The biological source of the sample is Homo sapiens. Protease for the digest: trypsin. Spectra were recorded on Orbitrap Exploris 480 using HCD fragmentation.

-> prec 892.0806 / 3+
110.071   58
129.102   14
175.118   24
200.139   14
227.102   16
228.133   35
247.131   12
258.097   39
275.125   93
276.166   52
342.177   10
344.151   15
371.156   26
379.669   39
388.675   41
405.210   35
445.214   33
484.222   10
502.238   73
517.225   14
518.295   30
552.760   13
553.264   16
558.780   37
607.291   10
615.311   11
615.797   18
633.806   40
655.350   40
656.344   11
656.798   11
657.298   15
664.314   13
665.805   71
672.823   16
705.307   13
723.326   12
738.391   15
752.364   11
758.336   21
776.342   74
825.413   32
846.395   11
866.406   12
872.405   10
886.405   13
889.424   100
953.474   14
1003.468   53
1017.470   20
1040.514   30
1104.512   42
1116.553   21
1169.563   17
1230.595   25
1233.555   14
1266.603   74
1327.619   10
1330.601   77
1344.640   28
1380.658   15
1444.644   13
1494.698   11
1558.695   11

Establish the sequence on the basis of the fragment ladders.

Charge 3+ and m/z 892.0806 put the neutral mass of the precursor at 2673.220 Da.

y ladder as read from the C-terminus, with water plus a proton (19.018) as the base:
y1 175.118: +156.100 = R
y2 276.166: +101.048 = T
y3 405.210: +129.044 = E
y4 518.295: +113.085 = L/I
y5 655.350: +137.055 = H
y? 1017.470: +362.120 = a stretch that the mass alone does not identify
y? 1104.512: +87.042 = S
y? 1233.555: +129.043 = E
y? 1330.601: +97.046 = P
y? 1444.644: +114.043 = N
y? 1558.695: +114.051 = N
MH+ - last y ion: 1115.53 = a stretch that the mass alone does not identify

With a proton (1.007) as the starting point, the b ladder from the N-terminus reads:
b2 275.125: +274.118 = maybe H + H
b4 517.225: +242.100 = tentatively N + Q, order unknown
b6 705.307: +188.082 = tentatively S + T, order unknown
b7 776.342: +71.035 = A
b8 889.424: +113.082 = L/I
b9 1003.468: +114.044 = N
b10 1116.553: +113.085 = L/I
b11 1230.595: +114.042 = N
b12 1344.640: +114.045 = N

From these steps alone: {274.118}{242.100}{188.082}ALNLNNPES{362.120}HLETR. L is written for L/I.

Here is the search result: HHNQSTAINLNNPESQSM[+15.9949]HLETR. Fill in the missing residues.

274.118 Da is HH, whose residues add up to 274.118.
242.100 Da is NQ, whose residues add up to 242.102.
188.082 Da is ST, whose residues add up to 188.080.
362.120 Da is QSM[+15.9949], whose residues add up to 362.126.
Peptide mass: 2673.231 Da (calculated).

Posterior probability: 0.99
Explained peaks:
  889.424 b8
  275.125 b2
  1330.601 y11
  1266.603 y11-CH4SO
  776.342 b7
  502.238 b9 2+
  665.805 y11 2+
  110.071 imm(H)
  1003.468 b9
  276.166 y2
  1104.512 y9
  388.675 b7 2+
  633.806 y11-CH4SO 2+
  655.350 y5
  379.669 b7-H2O 2+
  558.780 b10 2+
  228.133 IN internal
  405.210 y3
  445.214 b8 2+
  518.295 y4
  1040.514 y9-CH4SO
  1344.640 b12
  371.156 b3-H2O
  1230.595 b11
  175.118 y1
  1116.553 b10
  758.336 b7-H2O
  1017.470 y8
  615.797 b11 2+
  672.823 b12 2+
  227.102 PE internal
  553.264 y9 2+ iso1
  738.391 y6-CH4SO
  657.298 y11-NH3 2+
  344.151 b6-H2O 2+
  200.139 IN-CO internal
  1233.555 y10
  517.225 b4
  953.474 y8-CH4SO
  664.314 b12-NH3 2+
  552.760 y9 2+
  886.405 precursor-NH3 3+
  1444.644 y12
  705.307 b6
  247.131 a2
  1558.695 y13
  1494.698 y13-CH4SO
  656.798 y11-H2O 2+
  846.395 y22 3+
  342.177 NLN internal
  872.405 b8-NH3
  1327.619 b12-NH3
  607.291 b11-NH3 2+